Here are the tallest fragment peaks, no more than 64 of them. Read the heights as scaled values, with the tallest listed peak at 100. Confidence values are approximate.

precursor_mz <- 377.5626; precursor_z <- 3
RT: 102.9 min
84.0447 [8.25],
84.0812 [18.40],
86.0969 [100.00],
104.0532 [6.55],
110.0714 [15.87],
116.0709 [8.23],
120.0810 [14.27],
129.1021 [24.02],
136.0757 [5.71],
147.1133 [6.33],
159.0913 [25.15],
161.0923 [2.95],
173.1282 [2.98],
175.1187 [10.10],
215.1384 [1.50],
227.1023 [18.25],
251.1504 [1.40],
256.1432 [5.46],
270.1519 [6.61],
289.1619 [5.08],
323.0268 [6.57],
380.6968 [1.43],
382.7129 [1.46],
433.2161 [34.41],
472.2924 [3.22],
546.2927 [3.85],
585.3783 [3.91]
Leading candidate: MKVLIIGSGGR, very high
Modifications: none
Elemental formula: C49H91N15O13S
Error: +1.6 ppm
Bond coverage: 5 of 10
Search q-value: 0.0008
Protein's organism: Pseudomonas putida
Neutral mass: 1129.666 Da
Order not fixed by the main ion series: M1-L4, G7-S8
Ion assignments: y1 (175.12), y3 (289.16), y5 (433.22), y6 (546.29), b4 (472.29), b5 (585.38), K-NH3 immonium (84.08), L/I immonium (86.10), M immonium (104.05)

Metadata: The sample was obtained from Pseudomonas putida KT2440. Conditions of this sample: strain: PaW85 (KT2440 isogenic); material: whole cells; genotype: truA deletion; medium: M9 glucose + casamino acids; time: mid-log phase. Protease used: trypsin. For these measurements the instrument was LTQ Orbitrap XL.